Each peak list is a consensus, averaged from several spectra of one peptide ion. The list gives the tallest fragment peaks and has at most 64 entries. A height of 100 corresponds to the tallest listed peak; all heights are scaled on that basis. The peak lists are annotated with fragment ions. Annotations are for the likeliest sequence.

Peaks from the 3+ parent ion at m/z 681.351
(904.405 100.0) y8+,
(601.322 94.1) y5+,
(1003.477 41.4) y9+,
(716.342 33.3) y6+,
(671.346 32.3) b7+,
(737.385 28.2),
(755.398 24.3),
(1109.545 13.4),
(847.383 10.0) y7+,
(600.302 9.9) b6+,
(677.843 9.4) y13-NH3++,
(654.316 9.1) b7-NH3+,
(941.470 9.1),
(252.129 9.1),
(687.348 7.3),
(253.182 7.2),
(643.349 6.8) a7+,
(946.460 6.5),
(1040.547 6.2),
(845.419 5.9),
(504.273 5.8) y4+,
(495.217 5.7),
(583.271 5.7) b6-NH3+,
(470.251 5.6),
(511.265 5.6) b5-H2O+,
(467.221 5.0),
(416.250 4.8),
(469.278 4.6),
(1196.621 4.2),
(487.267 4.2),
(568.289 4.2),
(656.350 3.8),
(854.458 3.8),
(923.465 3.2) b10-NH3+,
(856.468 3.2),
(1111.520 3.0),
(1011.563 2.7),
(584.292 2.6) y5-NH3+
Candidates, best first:
- NAPVFAAPATVVGMDPTVER, 0.90
PTMs: none
Calculated monoisotopic mass: 2041.0303 Da
Residues whose order the peaks leave open: N1-A6, P8-V11, T17-R20

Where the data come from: Sample species: Zea mays. Fragmentation was done with CID.